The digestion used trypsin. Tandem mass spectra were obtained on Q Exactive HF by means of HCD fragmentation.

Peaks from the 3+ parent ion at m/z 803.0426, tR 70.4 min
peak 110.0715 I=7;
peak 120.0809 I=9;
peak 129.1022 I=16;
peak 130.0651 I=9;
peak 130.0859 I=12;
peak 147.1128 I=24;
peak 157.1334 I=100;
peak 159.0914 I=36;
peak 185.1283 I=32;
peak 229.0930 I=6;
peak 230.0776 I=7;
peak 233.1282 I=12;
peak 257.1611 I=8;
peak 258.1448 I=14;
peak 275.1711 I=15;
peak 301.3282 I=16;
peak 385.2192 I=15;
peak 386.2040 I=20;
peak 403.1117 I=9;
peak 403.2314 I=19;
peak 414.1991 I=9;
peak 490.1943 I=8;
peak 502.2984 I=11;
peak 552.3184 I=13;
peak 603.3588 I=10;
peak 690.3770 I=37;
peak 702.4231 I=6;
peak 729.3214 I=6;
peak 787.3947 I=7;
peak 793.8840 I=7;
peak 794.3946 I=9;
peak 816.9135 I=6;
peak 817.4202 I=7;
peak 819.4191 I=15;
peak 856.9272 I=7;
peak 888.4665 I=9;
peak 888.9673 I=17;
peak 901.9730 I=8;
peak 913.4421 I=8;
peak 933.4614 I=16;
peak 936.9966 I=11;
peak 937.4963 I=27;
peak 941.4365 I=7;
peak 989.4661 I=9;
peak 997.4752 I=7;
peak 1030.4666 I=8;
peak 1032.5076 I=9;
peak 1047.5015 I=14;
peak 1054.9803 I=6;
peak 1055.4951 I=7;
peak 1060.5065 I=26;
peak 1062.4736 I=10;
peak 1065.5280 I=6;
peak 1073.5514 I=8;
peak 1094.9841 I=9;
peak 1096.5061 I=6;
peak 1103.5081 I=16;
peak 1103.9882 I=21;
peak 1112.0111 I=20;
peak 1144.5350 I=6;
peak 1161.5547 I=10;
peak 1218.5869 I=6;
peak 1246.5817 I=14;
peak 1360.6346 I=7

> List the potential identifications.
AINDLDRDFWNNNESTVQQK
Probability correct: 0.90
Alternatives: -

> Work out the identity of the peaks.
120.0809 → F immonium
129.1022 → y1-18
130.0859 → y1-17
147.1128 → y1
157.1334 → a2
159.0914 → W immonium
185.1283 → b2
229.0930 → int(NN)
230.0776 → int(ND)
257.1611 → y2-18
258.1448 → y2-17
275.1711 → y2
385.2192 → y3-18
386.2040 → y3-17
403.2314 → y3
414.1991 → b4
502.2984 → y4
690.3770 → y6
729.3214 → b12-17^2+
819.4191 → y7
913.4421 → b8
933.4614 → y8
997.4752 → y16^2+
1030.4666 → y9-17
1032.5076 → a9
1047.5015 → y9
1054.9803 → y17^2+
1060.5065 → b9
1103.5081 → y18-17^2+
1112.0111 → y18^2+
1144.5350 → y10-17
1161.5547 → y10
1218.5869 → a10
1246.5817 → b10
1360.6346 → b11

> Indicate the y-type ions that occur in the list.
y1, y2, y3, y4, y6, y7, y8, y9, y10, y16, y17 and y18.

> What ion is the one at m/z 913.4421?
The peak at m/z 913.4421 belongs to b8, i.e. the first 8 residues (AINDLDRD), charge 1+.

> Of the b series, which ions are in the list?
b2, b4, b8, b9, b10 and b11.

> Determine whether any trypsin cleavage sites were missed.
1 (after R7).